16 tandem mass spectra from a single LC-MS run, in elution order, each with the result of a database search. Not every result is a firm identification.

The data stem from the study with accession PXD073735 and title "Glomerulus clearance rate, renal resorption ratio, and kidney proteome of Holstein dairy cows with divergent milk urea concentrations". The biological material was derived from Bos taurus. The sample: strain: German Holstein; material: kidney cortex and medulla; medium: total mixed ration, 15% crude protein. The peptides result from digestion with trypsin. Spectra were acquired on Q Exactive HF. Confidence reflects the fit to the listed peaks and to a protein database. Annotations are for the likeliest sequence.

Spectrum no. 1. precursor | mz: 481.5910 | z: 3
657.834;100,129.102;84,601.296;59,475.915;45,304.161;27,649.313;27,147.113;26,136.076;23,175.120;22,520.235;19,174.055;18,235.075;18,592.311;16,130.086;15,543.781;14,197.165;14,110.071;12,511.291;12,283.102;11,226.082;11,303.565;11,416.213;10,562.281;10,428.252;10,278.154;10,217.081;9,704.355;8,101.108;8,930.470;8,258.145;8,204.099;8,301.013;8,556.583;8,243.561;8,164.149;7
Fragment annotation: 175.120 y1, 304.161 y2, 520.235 y4, 704.355 y6, 930.470 y8, 543.781 y9(2+), 601.296 y10(2+), 657.834 y11(2+), 649.313 y11-NH3(2+), 101.108 a1, 475.915 precursor-NH3(3+), 217.081 internal-SE
Peptide: KIDRPEAISEER
Probability correct: 99%

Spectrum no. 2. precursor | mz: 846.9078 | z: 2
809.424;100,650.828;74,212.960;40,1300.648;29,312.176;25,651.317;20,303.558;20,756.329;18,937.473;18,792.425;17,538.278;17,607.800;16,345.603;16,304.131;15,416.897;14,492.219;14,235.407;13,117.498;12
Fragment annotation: 312.176 y2, 809.424 y7, 937.473 y8, 1300.648 y11, 650.828 y11(2+), 756.329 b7, 304.131 b3-H2O, 492.219 internal-PEHQ
Peptide: SFSAPEHQPSALEHR
Probability correct: 90%

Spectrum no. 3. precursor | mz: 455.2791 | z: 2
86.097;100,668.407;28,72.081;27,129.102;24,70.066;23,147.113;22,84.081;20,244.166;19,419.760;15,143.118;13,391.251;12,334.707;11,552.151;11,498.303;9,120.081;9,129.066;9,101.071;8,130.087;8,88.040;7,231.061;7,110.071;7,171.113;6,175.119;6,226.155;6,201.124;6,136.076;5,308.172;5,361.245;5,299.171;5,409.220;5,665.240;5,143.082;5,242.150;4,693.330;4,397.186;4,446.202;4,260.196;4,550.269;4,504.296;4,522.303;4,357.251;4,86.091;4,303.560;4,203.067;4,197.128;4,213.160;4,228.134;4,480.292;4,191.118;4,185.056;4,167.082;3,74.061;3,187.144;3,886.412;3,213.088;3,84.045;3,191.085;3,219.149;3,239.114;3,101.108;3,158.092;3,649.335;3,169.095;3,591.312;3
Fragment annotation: 147.113 y1, 260.196 y2, 361.245 y3, 498.303 y4, 668.407 y6, 334.707 y6(2+), 391.251 y7(2+), 419.760 y8(2+), 129.066 b2, 242.150 b3, 299.171 b4, 129.102 y1-H2O, 130.087 y1-NH3, 480.292 y4-H2O, 101.071 a2, 143.118 internal-GL-CO, 171.113 internal-GL, 228.134 internal-GLG, 239.114 internal-HT, 308.172 internal-GIH, 409.220 internal-GIHT, 74.061 imm. T, 84.081 imm. K-NH3, 86.097 imm. L/I, 101.108 imm. K, 110.071 imm. H
Peptide: AGLGIHTIK
Probability correct: 99%

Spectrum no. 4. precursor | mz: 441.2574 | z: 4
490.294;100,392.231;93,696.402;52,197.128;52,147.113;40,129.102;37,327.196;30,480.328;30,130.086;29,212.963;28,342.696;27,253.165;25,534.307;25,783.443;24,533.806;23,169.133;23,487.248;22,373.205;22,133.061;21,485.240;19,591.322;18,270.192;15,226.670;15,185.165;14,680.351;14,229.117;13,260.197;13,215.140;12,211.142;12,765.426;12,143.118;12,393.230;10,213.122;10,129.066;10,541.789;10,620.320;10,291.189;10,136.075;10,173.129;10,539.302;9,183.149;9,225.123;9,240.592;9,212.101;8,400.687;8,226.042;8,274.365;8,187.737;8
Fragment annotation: 342.696 y6(2+), 392.231 y7(2+), 490.294 y9(2+), 327.196 y9(3+), 533.806 y10(2+), 591.322 y11(2+), 270.192 b2, 480.328 b4, 291.189 b5(2+), 696.402 b6, 783.443 b7, 539.302 y4-NH3, 253.165 b2-NH3, 765.426 b7-H2O, 129.066 internal-GA, 169.133 internal-PV-CO, 183.149 internal-PI-CO, 197.128 internal-PV, 211.142 internal-PI, 215.140 internal-IT, 534.307 y10(2+) M+1
Peptide: LRPITDSPVVGAQRPR
Probability correct: 90%

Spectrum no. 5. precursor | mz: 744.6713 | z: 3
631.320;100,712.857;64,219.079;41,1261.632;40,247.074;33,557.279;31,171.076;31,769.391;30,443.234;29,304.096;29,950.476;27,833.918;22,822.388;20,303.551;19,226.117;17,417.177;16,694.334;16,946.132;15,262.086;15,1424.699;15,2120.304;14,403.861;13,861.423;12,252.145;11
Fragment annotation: 443.234 y4, 557.279 y5, 694.334 y6, 822.388 y7, 1261.632 y11, 631.320 y11(2+), 1424.699 y12, 712.857 y12(2+), 769.391 y13(2+), 833.918 y14(2+), 247.074 b2, 304.096 b3, 219.079 a2, 226.117 internal-PQ, 262.086 internal-SC[+71.0371], 417.177 internal-C[+71.0371]EI
Peptide: DMGSC[+71.0371]EIYPQTIQHNPNGR via the M+1 peak
Probability correct: 99%

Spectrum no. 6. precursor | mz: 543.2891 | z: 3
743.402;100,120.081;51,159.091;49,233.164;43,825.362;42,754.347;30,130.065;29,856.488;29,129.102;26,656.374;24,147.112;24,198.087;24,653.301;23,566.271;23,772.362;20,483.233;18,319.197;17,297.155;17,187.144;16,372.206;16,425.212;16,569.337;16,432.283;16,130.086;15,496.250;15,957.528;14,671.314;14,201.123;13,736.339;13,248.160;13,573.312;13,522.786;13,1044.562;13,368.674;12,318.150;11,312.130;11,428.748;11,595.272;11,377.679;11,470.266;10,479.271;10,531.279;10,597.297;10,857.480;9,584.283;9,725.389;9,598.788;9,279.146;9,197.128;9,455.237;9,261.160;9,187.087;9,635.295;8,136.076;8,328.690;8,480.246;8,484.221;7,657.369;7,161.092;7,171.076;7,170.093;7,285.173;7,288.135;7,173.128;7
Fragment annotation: 147.112 y1, 248.160 y2, 319.197 y3, 432.283 y4, 569.337 y5, 285.173 y5(2+), 656.374 y6, 328.690 y6(2+), 743.402 y7, 372.206 y7(2+), 856.488 y8, 428.748 y8(2+), 957.528 y9, 479.271 y9(2+), 1044.562 y10, 522.786 y10(2+), 573.312 y11(2+), 198.087 b2, 297.155 b3, 483.233 b4, 584.283 b5, 671.314 b6, 772.362 b7, 598.788 b11(2+), 129.102 y1-H2O, 130.086 y1-NH3, 725.389 y7-H2O, 470.266 y9-H2O(2+), 279.146 b3-H2O, 566.271 b5-H2O, 653.301 b6-H2O, 754.347 b7-H2O, 170.093 a2, 455.237 a4, 173.128 internal-IS-CO, 201.123 internal-IS, 288.135 internal-WT, 312.130 internal-SSH, 425.212 internal-ISSH, 159.091 imm. W
Peptide: QS[-18.0106]VWTSTISSHLATK
Probability correct: 75%
Other candidates: QSVWT[-18.0106]STISSHLATK (confidence 15%); anything else (confidence 10%)
The doubt is over which residue is modified.

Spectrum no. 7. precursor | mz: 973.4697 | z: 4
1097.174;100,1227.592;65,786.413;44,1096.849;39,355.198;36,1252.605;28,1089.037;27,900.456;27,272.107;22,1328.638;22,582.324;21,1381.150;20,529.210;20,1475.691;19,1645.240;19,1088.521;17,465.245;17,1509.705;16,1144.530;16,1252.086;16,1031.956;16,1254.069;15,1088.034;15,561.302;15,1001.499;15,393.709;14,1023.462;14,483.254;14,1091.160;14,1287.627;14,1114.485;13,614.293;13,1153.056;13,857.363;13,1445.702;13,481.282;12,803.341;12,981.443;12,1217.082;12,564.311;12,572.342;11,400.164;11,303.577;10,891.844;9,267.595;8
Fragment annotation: 561.302 y5, 786.413 y7, 393.709 y7(2+), 900.456 y8, 1001.499 y9, 1227.592 y11, 614.293 y11(2+), 1328.638 y12, 1475.691 y13, 1088.521 y19(2+), 1153.056 y20(2+), 1217.082 y21(2+), 1252.605 y22(2+), 1381.150 y24(2+), 1445.702 y25(2+), 1509.705 y26(2+), 1645.240 y28(2+), 1097.174 y28(3+), 1144.530 y20-NH3(2+), 355.198 b4-H2O, 483.254 b6-H2O, 582.324 b7-H2O, 272.107 internal-PC[+71.0371], 400.164 internal-PC[+71.0371]Q, 529.210 internal-PC[+71.0371]QE
Peptide: ATTVAGVPC[+71.0371]QEWAAQEPHQ[+0.9840]HSIFTPETNPQSGLER via the M+2 peak
Probability correct: 35%
Other candidates: ATTVAGVPC[+71.0371]QEWAAQEPHQHSIFTPETNPQSGLER via the M+3 peak (confidence 35%); ATTVAGVPC[+71.0371]QEWAAQ[+0.9840]EPHQHSIFTPETNPQSGLER via the M+2 peak (confidence 15%)
The extra dalton could be deamidation or an isotope peak.

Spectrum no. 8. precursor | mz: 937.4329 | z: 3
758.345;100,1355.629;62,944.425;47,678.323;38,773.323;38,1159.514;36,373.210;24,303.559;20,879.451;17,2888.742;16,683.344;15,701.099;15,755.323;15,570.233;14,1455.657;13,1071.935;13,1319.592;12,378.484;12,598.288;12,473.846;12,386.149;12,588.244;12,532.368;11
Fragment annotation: 373.210 y3, 758.345 y6, 944.425 y7, 1159.514 y9, 1355.629 y11, 678.323 y11(2+), 588.244 b5, 773.323 b7, 1455.657 b14, 570.233 b5-H2O, 755.323 b7-H2O, 386.149 internal-PC[+71.0371]N
Peptide: C[+47.9847]LHSVGQPLTGQGEPVSQWPC[+71.0371]NPEK
Probability correct: 35%
Other candidates: anything else (confidence 65%)

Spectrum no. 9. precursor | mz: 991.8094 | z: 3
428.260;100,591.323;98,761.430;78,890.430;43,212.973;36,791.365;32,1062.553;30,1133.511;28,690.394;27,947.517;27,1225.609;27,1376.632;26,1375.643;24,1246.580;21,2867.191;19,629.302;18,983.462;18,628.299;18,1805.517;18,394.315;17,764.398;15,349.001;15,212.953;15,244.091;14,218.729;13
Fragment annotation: 428.260 y4, 591.323 y5, 690.394 y6, 761.430 y7, 947.517 y9, 1062.553 y10, 1225.609 y11, 628.299 b5, 791.365 b6, 890.430 b7, 1133.511 b9, 1375.643 b11, 244.091 internal-NE, 629.302 b5 M+1
Peptide: REDNLYVNELENQEYDSVAVYPVGR via the M+2 peak
Probability correct: 98%

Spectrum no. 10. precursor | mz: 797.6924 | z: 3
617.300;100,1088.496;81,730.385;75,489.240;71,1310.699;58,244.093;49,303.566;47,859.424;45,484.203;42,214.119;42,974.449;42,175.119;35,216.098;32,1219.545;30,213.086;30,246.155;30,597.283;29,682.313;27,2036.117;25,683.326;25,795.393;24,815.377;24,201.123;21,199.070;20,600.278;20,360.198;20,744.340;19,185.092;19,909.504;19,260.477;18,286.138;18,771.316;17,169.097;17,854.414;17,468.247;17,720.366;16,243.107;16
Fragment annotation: 175.119 y1, 246.155 y2, 360.198 y3, 489.240 y4, 617.300 y5, 730.385 y6, 859.424 y7, 974.449 y8, 1088.496 y9, 1219.545 y10, 744.340 b7, 815.377 b8, 600.278 y5-NH3, 213.086 b2-H2O, 484.203 b5-H2O, 597.283 b6-H2O, 201.123 internal-TV, 216.098 internal-EN-CO, 244.093 internal-EN, 286.138 internal-GDL
Peptide: ETVGDLEAIN[+0.9840]EMNDELQENAR
Probability correct: 80%
Other candidates: ETVGDLEAINEMNDELQENAR via the M+1 peak (confidence 10%)
The extra dalton could be deamidation or an isotope peak.

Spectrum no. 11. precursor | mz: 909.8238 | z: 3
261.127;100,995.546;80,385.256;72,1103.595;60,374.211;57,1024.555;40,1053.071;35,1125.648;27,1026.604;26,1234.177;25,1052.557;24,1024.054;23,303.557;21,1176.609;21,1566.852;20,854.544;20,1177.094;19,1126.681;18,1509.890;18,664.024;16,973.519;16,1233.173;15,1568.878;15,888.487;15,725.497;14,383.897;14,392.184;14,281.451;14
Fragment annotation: 385.256 y3, 725.497 y6, 854.544 y7, 1026.604 y9, 1125.648 y10, 1566.852 y15, 995.546 y19(2+), 1024.054 y20(2+), 1052.557 y21(2+), 1176.609 y23(2+), 1233.173 y24(2+), 261.127 b2, 374.211 b3, 1024.555 y20(2+) M+1
Peptide: IM[+15.9949]LFTGGPPTQGPGMVVGDELKVPIR via the M+2 peak
Probability correct: 90%

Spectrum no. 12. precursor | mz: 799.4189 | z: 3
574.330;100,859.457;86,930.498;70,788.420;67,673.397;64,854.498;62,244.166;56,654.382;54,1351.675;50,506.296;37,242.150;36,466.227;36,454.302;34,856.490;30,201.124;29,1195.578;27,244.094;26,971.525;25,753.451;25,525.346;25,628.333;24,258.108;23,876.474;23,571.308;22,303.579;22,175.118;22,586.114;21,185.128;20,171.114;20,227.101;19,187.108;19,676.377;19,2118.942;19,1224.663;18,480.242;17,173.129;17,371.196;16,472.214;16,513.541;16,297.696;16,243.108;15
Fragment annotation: 175.118 y1, 574.330 y5, 673.397 y6, 788.420 y7, 859.457 y8, 930.498 y9, 1195.578 b10, 1351.675 b12, 876.474 y17-H2O(2+), 242.150 internal-GLA, 258.108 internal-AAD
Peptide: DSFFQVKEVDVGLAADVGTLQR via the M+2 peak
Probability correct: 90%

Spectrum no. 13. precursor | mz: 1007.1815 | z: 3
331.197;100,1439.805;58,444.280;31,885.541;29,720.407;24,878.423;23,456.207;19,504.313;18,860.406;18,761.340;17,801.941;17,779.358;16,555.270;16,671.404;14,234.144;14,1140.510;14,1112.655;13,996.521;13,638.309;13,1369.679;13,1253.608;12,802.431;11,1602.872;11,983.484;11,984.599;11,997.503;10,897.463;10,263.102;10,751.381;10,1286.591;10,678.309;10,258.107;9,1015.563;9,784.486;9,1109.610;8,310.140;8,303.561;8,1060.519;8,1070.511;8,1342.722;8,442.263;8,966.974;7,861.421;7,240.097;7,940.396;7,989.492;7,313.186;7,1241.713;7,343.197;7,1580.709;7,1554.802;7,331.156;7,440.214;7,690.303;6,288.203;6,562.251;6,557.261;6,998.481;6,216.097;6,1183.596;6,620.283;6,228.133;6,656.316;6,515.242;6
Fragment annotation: 234.144 y2, 331.197 y3, 444.280 y4, 671.404 y6, 784.486 y7, 885.541 y8, 984.599 y9, 1112.655 y10, 1241.713 y11, 1439.805 y13, 720.407 y13(2+), 1602.872 y14, 801.941 y14(2+), 779.358 b7, 878.423 b8, 1140.510 b10, 1253.608 b11, 313.186 y3-H2O, 562.251 b5-H2O, 690.303 b6-H2O, 761.340 b7-H2O, 860.406 b8-H2O, 228.133 internal-QV, 240.097 internal-EQ-H2O, 258.107 internal-EQ, 263.102 internal-FD, 343.197 internal-TIQ, 440.214 internal-IYY, 442.263 internal-QVTI, 456.207 internal-PTEQ
Peptide: TVYSEQAVFDIYYPTEQVTIQVLPSK via the M+1 peak
Probability correct: 99%

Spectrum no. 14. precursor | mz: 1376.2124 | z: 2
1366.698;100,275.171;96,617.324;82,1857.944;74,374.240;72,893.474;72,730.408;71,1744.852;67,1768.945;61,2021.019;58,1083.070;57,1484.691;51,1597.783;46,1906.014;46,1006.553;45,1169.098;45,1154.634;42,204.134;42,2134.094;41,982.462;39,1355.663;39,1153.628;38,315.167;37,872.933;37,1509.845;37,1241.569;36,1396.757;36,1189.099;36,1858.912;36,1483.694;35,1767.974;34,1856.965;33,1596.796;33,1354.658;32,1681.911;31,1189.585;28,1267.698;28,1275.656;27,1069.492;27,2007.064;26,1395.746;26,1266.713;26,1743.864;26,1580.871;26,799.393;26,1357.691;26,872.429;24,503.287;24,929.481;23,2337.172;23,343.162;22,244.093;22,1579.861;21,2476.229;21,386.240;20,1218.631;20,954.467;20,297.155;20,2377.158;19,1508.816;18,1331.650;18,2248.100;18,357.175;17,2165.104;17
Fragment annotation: 204.134 y2, 275.171 y3, 374.240 y4, 503.287 y5, 617.324 y6, 730.408 y7, 893.474 y8, 1006.553 y9, 1153.628 y10, 1266.713 y11, 1395.746 y12, 1508.816 y13, 1579.861 y14, 1767.974 y16, 315.167 b3, 982.462 b10, 1069.492 b11, 1241.569 b13, 1354.658 b14, 1483.694 b15, 1596.796 b16, 1743.864 b17, 872.429 b17(2+), 1856.965 b18, 297.155 b3-H2O, 954.467 a10, 1366.698 precursor-NH3(2+), 244.093 internal-NE, 343.162 internal-NEV, 357.175 internal-LNE, 872.933 b17(2+) M+1, 1154.634 y10 M+1, 1355.663 b14 M+1, 1396.757 y12 M+1, 1484.691 b15 M+1, 1580.871 y14 M+1
Peptide: VTNVGDGTTHSTALELFLYLNEVAGK via the M+2 peak
Probability correct: 99%

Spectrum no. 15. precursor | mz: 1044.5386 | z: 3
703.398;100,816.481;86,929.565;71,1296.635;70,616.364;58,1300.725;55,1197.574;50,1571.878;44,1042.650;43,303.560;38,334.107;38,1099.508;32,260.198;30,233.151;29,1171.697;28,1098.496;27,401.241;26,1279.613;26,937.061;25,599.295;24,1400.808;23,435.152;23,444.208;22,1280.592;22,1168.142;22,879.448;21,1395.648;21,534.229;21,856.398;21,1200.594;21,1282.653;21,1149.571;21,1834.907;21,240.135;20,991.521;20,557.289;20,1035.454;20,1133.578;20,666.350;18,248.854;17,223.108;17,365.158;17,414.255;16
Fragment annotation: 260.198 y2, 616.364 y6, 703.398 y7, 816.481 y8, 929.565 y9, 1042.650 y10, 1171.697 y11, 1300.725 y12, 856.398 b7, 1098.496 b10, 1197.574 b11, 599.295 b11(2+), 1296.635 b12, 1279.613 b12-NH3, 1035.454 b19-H2O(2+), 334.107 internal-GEM[+15.9949], 435.152 internal-TGEM[+15.9949], 1099.508 b10 M+1
Peptide: FPEHTIMAGNVVTGEM[+15.9949]VEELILSGADIIK via the M+2 peak
Probability correct: 90%

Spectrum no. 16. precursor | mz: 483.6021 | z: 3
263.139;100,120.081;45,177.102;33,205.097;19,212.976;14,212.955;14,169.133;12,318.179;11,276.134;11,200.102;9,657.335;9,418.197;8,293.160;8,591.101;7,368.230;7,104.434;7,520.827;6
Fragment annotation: 263.139 y2, 205.097 b2, 276.134 b3, 657.335 b7, 177.102 a2, 200.102 internal-AQ, 318.179 internal-FLG, 120.081 imm. F
Peptide: GFAQPVGVFLGIPF
Probability correct: 85%
Other candidates: anything else (confidence 15%)